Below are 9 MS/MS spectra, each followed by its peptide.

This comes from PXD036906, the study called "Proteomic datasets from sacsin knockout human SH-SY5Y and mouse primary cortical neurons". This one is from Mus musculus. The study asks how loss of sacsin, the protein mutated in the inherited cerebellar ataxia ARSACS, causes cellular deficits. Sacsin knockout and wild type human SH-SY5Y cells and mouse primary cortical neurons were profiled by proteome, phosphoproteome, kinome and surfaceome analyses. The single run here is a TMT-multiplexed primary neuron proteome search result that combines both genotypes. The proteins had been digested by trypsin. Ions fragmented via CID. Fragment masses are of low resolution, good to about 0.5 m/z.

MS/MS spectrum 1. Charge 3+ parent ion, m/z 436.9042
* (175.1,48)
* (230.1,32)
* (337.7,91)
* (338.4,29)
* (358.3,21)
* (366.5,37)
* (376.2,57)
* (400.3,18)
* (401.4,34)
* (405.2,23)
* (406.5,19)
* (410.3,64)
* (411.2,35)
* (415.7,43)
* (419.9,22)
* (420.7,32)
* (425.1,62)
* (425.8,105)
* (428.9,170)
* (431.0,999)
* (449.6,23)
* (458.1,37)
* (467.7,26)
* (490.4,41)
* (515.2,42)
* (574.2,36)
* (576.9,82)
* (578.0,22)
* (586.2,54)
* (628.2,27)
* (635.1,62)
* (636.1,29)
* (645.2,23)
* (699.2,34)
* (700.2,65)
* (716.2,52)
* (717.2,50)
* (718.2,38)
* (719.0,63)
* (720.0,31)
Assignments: y1 +K[TMT6plex] 376.2, y4 2+ +PSN 337.7, b4 635.1, prec-H2O 3+ 431.0, b4 iso1 636.1
Best match: [TMT6plex]-TC[Carbamidomethyl]SGPSNK[TMT6plex]
Reliability: 0.98
Matched intensity: 45%
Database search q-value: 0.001
Organism: Mus musculus

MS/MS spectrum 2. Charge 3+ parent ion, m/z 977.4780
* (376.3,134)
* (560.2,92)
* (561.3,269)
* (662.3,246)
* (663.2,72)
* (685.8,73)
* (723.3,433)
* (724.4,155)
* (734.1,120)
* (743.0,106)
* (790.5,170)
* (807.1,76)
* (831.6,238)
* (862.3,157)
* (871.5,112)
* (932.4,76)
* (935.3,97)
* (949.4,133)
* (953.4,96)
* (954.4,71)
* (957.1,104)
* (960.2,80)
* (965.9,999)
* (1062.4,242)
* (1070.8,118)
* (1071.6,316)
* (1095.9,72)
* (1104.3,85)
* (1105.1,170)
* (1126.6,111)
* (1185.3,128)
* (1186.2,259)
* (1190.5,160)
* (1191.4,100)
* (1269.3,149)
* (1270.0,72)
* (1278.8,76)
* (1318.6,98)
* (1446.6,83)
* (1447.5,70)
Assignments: y1 +K[TMT6plex] 376.3, y3 +GQ 561.3, y4 +T 662.3, y5 +Q 790.5, y6 +Y 953.4, y10 2+ 685.8, y11 2+ +N 743.0, y12 2+ +Q 807.1, y14 2+ +QQ 935.3, y17 2+ +PEL 1104.3, y18 2+ +Y 1186.2, b3 +[TMT6plex]-NTD 560.2, b4 +Y 723.3, b6 +PE 949.4, b7 +L 1062.4, b8 +Q 1190.5, b9 +Q 1318.6, b10 +Q 1446.6, b12 2+ +NT 831.6, b16 2+ 1070.8, y13-NH3 2+ or y13-H2O 2+ 862.3, y4 iso1 663.2, b4 iso1 724.4, y6 iso1 954.4, b8 iso1 1191.4, b10 iso1 1447.5
Best match: [TMT6plex]-NTDYPELQQQNTDSNYQTGQK[TMT6plex]
Reliability: 0.99
Matched intensity: 60%
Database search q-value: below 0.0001
Organism: Mus musculus

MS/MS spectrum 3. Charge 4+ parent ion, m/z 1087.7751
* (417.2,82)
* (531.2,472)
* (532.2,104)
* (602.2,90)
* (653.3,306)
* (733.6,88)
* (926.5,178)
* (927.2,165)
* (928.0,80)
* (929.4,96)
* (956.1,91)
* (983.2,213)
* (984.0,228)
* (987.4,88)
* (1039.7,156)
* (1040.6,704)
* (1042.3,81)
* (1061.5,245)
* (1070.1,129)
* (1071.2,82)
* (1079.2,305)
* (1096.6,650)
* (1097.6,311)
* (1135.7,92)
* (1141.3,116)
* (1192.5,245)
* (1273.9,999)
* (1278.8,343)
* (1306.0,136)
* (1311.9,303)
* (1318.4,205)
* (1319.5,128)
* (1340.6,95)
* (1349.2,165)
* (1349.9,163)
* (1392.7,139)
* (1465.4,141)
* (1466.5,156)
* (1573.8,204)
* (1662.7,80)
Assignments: y3 +IER 417.2, y5 +HV 653.3, y7 +C[Carbamidomethyl]I 926.5, y8 +N 1040.6, y9 2+ +Y 602.2, y10 +D 1318.4, y11 +F 1465.4, y11 2+ 733.6, y17 2+ 1079.2, y18 2+ +I 1135.7, y19 2+ +I 1192.5, y33 3+ 1311.9, b3 +[TMT6plex]-SVD 531.2, b7 929.4, b15 2+ 927.2, b16 2+ +I 983.2, b18 2+ +II 1096.6, b23-NH3 2+ or b23-H2O 2+ 1340.6, b23 2+ or b33 3+ 1349.2, b3 iso1 532.2, y10 iso1 1319.5, y11 iso1 1466.5
Best match: [TMT6plex]-SVDPGEDNVTEQTNHIIIPSYASWFDYNC[Carbamidomethyl]IHVIER
Reliability: 0.99
Matched intensity: 58%
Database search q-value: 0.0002
Organism: Mus musculus

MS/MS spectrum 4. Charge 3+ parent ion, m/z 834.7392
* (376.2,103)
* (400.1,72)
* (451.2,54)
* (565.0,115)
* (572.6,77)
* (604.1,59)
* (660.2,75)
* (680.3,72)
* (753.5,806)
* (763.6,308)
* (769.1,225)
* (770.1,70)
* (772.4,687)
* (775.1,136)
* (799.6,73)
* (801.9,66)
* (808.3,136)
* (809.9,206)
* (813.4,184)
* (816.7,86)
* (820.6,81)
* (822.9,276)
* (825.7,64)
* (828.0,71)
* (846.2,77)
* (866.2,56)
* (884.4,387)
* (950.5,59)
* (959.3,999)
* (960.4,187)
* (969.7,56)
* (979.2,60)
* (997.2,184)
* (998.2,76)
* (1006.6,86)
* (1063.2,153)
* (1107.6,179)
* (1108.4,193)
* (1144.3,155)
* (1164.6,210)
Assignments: y3 +YLR 451.2, y4 +N 565.0, y6 +GM[Oxidation] 769.1, y7 +D 884.4, y8 +L 997.2, y9 +F 1144.3, y13 2+ 772.4, b6 846.2, b7 +L 959.3, b12 2+ 753.5, b13 2+ +L 809.9, b18 2+ 1108.4, b19 2+ +L 1164.6, y7-H2O 866.2, y8-H2O 979.2, y6 iso1 770.1, b7 iso1 960.4, y8 iso1 998.2
Best match: [TMT6plex]-ELGDDSLPSSQFLDGM[Oxidation]NYLR
Reliability: 0.90
Matched intensity: 66%
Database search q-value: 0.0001
Organism: Mus musculus

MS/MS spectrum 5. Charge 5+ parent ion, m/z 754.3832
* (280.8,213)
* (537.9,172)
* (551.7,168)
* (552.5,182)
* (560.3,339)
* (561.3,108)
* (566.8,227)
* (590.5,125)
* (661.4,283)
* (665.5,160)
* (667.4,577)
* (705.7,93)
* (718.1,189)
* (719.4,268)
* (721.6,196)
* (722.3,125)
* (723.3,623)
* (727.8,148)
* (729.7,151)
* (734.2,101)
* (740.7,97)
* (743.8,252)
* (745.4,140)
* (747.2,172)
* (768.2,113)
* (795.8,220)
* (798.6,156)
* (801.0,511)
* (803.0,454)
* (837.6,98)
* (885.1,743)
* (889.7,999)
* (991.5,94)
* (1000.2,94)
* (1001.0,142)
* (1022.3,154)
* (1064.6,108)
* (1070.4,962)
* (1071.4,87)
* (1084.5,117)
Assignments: y3 +PSK[TMT6plex] 560.3, y3 2+ 280.8, y11 2+ 665.5, y17 2+ 1001.0, y17 3+ 667.4, y19 3+ +PA 723.3, b9 2+ 537.9, b15 2+ 801.0, b17 2+ +PA 885.1, b25 3+ 889.7, b29 3+ 1022.3, b31 3+ +GS 1070.4, y19 2+ or y9-H2O 1084.5, y3 iso1 561.3
Best match: [TMT6plex]-ASAPRPPPAPADGADPAPVEESEARPDGEGSPSK[TMT6plex]
Reliability: 0.90
Matched intensity: 57%
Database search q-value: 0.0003
Organism: Mus musculus

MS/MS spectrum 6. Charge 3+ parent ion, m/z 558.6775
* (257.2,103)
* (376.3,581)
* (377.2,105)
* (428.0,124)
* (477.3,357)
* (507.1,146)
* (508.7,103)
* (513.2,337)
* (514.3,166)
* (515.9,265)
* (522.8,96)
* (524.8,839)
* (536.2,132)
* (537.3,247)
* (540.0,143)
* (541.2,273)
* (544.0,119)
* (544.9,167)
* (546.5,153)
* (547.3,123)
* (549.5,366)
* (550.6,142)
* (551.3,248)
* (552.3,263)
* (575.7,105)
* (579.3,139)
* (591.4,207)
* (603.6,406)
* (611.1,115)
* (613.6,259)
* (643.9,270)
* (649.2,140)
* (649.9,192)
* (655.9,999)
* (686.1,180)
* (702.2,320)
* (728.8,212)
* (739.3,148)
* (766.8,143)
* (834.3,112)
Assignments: y1 +K[TMT6plex] 376.3, y2 +H 513.2, y6 2+ 477.3, y7 2+ +F 551.3, b5 834.3, b7 2+ +IT 524.8, b9 2+ +LH 649.9, y1 iso1 377.2
Best match: [TMT6plex]-LC[Carbamidomethyl]AFLITLHK[TMT6plex]
Reliability: 0.99
Matched intensity: 29%
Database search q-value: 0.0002
Organism: Mus musculus

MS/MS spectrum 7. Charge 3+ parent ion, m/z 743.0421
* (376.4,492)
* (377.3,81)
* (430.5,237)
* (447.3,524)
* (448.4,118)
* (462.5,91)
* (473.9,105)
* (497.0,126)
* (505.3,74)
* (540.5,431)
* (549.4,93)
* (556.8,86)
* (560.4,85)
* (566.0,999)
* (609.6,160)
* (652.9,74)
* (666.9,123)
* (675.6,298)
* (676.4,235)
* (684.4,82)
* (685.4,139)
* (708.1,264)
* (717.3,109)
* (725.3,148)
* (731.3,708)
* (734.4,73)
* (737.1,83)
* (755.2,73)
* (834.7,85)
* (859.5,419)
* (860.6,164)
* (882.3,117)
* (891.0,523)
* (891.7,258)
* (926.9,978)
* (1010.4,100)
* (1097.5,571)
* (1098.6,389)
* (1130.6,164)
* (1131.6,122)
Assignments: y1 +K[TMT6plex] 376.4, y2 +A 447.3, y3 +L 560.4, y6 +PSD 859.5, y6 2+ 430.5, y7 2+ +S 473.9, y9 +PS 1130.6, y9 2+ 566.0, y10 2+ +S 609.6, y11 2+ +S 652.9, y12 2+ +E 717.3, b7 1010.4, b8 +S 1097.5, b8 2+ 549.4, b14 2+ 834.7, b15 2+ +L 891.0, b16 2+ +A 926.9, y9-H2O 2+ 556.8, b8-H2O 2+ 540.5, prec-H2O 3+ 737.1, y1 iso1 377.3, y2 iso1 448.4, y6 iso1 860.6, b8 iso1 1098.6, y9 iso1 1131.6
Best match: [TMT6plex]-DSFSQESSPSSPSDLAK[TMT6plex]
Reliability: 0.99
Matched intensity: 72%
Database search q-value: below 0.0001
Organism: Mus musculus

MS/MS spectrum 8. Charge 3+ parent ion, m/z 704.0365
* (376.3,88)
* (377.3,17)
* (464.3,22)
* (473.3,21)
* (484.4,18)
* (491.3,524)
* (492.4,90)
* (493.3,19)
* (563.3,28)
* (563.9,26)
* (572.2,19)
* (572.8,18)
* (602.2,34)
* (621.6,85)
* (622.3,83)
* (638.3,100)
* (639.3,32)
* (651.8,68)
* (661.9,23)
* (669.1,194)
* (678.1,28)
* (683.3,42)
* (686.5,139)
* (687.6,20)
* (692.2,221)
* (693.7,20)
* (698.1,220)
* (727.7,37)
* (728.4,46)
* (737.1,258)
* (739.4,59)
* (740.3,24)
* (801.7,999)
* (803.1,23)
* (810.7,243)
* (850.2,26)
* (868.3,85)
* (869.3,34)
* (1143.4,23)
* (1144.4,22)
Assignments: y1 +K[TMT6plex] 376.3, y2 +D 491.3, y3 +F 638.3, y4 +T 739.4, y5 +E 868.3, b3 +[Acetyl]-SDK[TMT6plex] 602.2, b6 2+ +PDL 464.3, b8 +SE 1143.4, b9 2+ +V 621.6, b10 2+ +E 686.5, b11 2+ +T 737.1, b12 2+ +F 810.7, y2-H2O 473.3, b8-H2O 2+ 563.3, b12-H2O 2+ 801.7, prec-H2O 3+ 698.1, y1 iso1 377.3, y2 iso1 492.4, y3 iso1 639.3, y4 iso1 740.3, y5 iso1 869.3
Best match: [Acetyl]-SDK[TMT6plex]PDLSEVETFDK[TMT6plex]
Reliability: 0.99
Matched intensity: 77%
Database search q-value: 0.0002

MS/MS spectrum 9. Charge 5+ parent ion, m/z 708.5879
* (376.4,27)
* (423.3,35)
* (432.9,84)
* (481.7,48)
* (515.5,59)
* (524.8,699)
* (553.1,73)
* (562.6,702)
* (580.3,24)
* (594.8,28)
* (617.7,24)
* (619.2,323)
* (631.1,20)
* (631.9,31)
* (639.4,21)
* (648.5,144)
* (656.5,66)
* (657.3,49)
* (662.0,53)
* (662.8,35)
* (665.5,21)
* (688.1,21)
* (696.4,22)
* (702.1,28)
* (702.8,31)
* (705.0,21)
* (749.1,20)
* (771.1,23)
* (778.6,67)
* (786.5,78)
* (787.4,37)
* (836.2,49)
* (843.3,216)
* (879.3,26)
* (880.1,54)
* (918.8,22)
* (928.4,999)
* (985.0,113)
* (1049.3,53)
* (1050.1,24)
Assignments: y14 2+ 928.4, y14 3+ 619.2, y15 2+ +L 985.0, y16 2+ +E 1049.3, b10 2+ 648.5, b13 2+ +FEL 843.3, b13 3+ 562.6
Best match: [TMT6plex]-VFRPSALASHFELPSDFFSLTAEEVK[TMT6plex]R
Reliability: 0.90
Matched intensity: 57%
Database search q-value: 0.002
Organism: Mus musculus